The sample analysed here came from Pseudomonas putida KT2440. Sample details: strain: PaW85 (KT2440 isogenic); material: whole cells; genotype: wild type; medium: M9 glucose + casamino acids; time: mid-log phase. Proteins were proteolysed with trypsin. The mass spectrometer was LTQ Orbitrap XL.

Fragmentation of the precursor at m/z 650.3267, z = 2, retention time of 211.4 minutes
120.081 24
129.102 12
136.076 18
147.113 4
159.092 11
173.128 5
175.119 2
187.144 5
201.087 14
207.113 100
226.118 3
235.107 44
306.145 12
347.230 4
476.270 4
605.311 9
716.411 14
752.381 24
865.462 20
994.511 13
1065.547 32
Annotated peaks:
ion	m/z
y1	147.113
y3	347.230
y4	476.270
y5	605.311
y6	752.381
y7	865.462
y8	994.511
y9	1065.547
b2	235.107
b3	306.145
y1-H2O	129.102
a2	207.113
internal-AE	201.087
imm(F)	120.081
Leading candidate: SFAELFEESLK (99%)
PTMs: none
Molecular formula: C60H90N12O20
Precursor mass error: -0.5 ppm
Intensity explained: 85%
Source protein: 30S ribosomal protein S1 (rpsA, Q88M03)
Position in protein: 22-32
Taxon: Pseudomonas putida
Precursor neutral mass: 1298.639 Da
Stretches of unproven order: S1-F2, S9-L10